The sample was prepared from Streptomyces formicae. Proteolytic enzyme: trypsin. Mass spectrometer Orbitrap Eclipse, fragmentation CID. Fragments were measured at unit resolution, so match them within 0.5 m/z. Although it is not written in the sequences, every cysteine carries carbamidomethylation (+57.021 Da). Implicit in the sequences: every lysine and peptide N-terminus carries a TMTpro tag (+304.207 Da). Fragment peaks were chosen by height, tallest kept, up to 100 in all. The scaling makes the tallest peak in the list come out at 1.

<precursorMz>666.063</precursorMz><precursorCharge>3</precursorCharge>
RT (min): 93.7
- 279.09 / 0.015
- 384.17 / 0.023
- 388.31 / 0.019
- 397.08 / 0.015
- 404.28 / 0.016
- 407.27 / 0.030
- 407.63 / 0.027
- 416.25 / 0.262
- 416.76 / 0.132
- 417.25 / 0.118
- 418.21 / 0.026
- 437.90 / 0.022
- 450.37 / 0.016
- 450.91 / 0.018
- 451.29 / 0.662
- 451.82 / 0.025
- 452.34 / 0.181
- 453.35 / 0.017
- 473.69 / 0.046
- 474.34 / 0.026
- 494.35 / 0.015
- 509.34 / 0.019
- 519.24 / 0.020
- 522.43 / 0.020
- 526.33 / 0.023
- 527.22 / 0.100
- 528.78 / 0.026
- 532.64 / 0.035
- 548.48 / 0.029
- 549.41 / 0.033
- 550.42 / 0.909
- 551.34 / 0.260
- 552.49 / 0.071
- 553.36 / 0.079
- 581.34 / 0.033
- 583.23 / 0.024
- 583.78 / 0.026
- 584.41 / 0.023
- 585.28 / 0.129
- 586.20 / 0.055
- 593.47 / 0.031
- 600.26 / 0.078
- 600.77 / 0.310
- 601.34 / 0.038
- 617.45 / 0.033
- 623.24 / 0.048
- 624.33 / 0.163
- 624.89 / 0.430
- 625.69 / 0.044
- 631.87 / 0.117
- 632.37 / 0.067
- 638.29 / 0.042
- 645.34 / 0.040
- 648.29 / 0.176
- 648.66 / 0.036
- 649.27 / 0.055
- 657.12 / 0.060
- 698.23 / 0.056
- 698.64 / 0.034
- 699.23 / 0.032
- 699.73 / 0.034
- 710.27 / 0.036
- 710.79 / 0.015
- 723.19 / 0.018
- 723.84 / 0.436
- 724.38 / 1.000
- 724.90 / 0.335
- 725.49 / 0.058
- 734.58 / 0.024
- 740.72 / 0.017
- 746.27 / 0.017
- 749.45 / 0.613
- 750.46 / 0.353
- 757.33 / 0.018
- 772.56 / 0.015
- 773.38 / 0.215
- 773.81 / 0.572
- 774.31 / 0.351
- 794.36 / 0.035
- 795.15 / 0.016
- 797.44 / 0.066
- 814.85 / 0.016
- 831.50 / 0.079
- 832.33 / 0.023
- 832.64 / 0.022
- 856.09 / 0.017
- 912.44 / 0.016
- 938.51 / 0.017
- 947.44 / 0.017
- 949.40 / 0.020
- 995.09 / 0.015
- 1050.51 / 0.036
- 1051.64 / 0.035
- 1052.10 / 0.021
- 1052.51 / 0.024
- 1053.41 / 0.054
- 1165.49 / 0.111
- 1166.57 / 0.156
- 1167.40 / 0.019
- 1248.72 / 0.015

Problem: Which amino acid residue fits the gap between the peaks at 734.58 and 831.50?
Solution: The distance between the peaks is 96.92, which fits the residue mass of proline (P), 97.05.

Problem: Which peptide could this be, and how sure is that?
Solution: TFPVPGFDPAIVK, 99%

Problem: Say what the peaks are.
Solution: 416.25 = y5++ | 451.29 = y1 | 550.42 = y2 | 551.34 = y2 M+1 | 553.36 = b2 | 624.33 = y9++ | 631.87 = b9++ | 724.38 = b11++ | 734.58 = y4 | 749.45 = b4 | 750.46 = b4 M+1 | 773.81 = b12++ | 831.50 = y5 | 832.33 = y5 M+1 | 1050.51 = b7 | 1165.49 = b8

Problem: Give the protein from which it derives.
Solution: Phytase-like domain-containing protein (KY5_0552, A0A291Q1F8), residues 120 to 132.

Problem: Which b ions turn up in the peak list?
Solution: b2, b4, b7, b8, b9, b11 and b12.

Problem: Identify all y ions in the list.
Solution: y1, y2, y4, y5 and y9.

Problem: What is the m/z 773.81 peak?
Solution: m/z 773.81 is due to b12++, that is, the first 12 residues (TFPVPGFDPAIV), charge 2+.